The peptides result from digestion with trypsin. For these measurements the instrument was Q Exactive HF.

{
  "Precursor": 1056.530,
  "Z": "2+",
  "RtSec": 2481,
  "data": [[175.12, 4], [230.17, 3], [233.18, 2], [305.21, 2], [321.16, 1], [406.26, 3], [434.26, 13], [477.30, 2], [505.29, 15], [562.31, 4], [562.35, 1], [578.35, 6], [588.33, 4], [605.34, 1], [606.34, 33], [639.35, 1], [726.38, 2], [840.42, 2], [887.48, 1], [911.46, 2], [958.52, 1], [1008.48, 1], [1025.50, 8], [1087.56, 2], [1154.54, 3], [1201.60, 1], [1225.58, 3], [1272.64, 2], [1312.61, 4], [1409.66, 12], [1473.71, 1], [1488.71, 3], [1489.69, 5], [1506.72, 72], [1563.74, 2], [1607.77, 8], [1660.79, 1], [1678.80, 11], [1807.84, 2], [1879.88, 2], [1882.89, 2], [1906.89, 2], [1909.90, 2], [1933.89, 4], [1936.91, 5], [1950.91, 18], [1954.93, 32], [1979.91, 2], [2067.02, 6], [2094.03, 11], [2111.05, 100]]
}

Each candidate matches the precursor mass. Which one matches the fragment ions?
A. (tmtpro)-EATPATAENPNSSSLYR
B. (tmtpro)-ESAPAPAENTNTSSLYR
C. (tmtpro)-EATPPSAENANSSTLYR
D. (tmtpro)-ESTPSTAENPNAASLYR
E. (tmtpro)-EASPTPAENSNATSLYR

Choose C, (tmtpro)-EATPPSAENANSSTLYR.

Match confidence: high
Matched peaks:
y1	175.12
y5	639.35
y6	726.38
y7	840.42
y8	911.46
y9	1025.50
y10	1154.54
y11	1225.58
y12	1312.61
y13	1409.66
y14	1506.72
y15	1607.77
y16	1678.80
b1	434.26
b2	505.29
b3	606.34
b6	887.48
b7	958.52
b8	1087.56
b9	1201.60
b10	1272.64
b12	1473.71
y2-17	321.16
y9-17	1008.48
y14-18	1488.71
y14-17	1489.69
y16-18	1660.79
b3-18	588.33
a1	406.26
a2	477.30
a3	578.35
intact tag	305.21